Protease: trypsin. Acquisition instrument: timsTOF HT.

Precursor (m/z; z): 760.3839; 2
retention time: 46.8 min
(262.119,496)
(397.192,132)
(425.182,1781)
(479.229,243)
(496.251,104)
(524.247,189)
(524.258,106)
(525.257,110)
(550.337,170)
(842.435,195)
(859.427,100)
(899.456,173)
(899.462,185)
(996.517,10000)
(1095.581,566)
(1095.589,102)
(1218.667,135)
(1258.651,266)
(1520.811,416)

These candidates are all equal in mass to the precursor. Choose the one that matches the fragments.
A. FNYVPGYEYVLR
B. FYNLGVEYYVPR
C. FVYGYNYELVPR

Candidate A. Tally of matched b and y ions: 9 for A, 2 for B and 0 for C.

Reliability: very strong, 99%
Annotated peaks: 550.337 is y4 | 842.435 is y6 | 899.462 is y7 | 996.517 is y8 | 1095.581 is y9 | 1258.651 is y10 | 262.119 is b2 | 425.182 is b3 | 524.247 is b4 | 397.192 is a3